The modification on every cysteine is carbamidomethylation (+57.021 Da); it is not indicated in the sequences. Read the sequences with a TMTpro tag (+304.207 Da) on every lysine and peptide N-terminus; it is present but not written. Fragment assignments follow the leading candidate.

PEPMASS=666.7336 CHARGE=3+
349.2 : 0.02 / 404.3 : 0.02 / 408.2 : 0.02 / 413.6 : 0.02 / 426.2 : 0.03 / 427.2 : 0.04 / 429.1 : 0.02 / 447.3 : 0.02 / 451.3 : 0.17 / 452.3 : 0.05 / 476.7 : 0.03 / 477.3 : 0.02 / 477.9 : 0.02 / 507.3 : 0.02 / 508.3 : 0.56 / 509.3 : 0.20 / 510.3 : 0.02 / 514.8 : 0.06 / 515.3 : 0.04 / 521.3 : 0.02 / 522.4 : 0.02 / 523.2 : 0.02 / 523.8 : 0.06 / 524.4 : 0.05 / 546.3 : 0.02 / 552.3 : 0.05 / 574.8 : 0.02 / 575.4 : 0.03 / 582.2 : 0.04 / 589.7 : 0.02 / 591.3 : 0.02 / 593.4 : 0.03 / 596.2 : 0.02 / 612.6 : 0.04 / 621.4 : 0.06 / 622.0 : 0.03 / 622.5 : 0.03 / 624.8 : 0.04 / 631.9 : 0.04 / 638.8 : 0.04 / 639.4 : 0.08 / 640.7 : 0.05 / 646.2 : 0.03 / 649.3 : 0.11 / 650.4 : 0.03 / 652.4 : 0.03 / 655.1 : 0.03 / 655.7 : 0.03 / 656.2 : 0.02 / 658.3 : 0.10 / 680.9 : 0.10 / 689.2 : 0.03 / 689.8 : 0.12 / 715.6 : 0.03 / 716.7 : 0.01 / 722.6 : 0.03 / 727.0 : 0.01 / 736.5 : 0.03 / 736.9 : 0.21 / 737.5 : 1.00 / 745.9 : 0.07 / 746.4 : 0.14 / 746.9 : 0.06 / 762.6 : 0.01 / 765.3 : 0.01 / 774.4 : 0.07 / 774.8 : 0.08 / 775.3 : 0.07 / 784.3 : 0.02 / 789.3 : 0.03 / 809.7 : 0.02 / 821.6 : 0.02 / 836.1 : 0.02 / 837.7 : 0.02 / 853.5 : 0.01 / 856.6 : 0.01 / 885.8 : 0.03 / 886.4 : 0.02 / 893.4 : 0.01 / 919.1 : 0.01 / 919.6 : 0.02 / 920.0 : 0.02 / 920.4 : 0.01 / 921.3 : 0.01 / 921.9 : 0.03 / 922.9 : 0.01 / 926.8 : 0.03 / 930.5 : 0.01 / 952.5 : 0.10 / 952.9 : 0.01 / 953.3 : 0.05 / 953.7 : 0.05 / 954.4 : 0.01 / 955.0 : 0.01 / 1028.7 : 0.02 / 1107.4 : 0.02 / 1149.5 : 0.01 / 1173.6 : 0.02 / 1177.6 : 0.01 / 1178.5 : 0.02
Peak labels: 451.3 -> y1 +K; 508.3 -> y2 +G; 621.4 -> y3 +L; 722.6 -> y4 +T; 523.8 -> y8^2+; 952.5 -> b7; 689.8 -> b12^2+; 736.9 -> b13-H2O^2+; 746.4 -> b13^2+ or y13-H2O^2+; 452.3 -> y1 iso1; 509.3 -> y2 iso1
Candidate peptides:
1. ALSGGYVPVGATLGK: 99%
Modifications: only the fixed ones
Calculated mass: 1997.1807 Da
Bond coverage: 5 of 14
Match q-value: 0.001
Protein's organism: Streptomyces formicae
Neutral mass: 1997.179 Da
Order taken from the database: A1-V7, P8-A11

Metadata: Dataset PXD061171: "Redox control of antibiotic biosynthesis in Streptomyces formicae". The sample was sourced from Streptomyces formicae. Experimental condition: material: whole-cell biomass; medium: SFM agar; time: 5 days growth. The proteins had been digested by trypsin. Mass spectrometer Orbitrap Eclipse, fragmentation CID. Low-resolution MS/MS; allow 0.5 m/z on fragment masses.